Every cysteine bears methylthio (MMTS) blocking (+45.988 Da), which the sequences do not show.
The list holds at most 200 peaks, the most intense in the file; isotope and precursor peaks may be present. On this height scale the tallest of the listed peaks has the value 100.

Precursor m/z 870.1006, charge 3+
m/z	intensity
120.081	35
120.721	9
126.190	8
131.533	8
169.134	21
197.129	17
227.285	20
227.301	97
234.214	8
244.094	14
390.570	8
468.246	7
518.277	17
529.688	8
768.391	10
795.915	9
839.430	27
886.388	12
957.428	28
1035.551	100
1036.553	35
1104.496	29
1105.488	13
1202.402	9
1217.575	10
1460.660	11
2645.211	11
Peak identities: 120.081 = Imm-F | 169.134 = int PV-CO | 197.129 = int PV | 244.094 = int GEG | 468.246 = y4 | 518.277 = y11 2+ | 768.391 = y8 | 839.430 = y9 | 886.388 = b8 | 957.428 = b9 | 1035.551 = y11 | 1036.553 = y11 13C | 1104.496 = b10 | 1217.575 = b11 | 1460.660 = b14
Candidates, best first:
1. EHNMLGGFAFIGEGIPVATGAAFSSK	90%
Calculated mass: 2607.2792 Da
Mass error: +0.3 ppm
Explained intensity: 64%
Backbone bonds with an ion: 9 of 25
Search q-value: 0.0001
Measured neutral mass: 2607.280 Da
Stretches of unproven order: E1-F8, G12-G14, P16-V17, T19-A22, F23-K26

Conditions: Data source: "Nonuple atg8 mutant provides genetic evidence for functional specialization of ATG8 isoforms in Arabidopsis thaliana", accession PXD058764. Biological source: Arabidopsis thaliana. The sample: strain: Col-0; material: seedlings, 7-day-old; extract: streptavidin pull-down of biotinylated proteins, on-bead trypsin digest. Protein digestion was performed with trypsin. Recorded with HCD fragmentation (instrument: Orbitrap Exploris 480).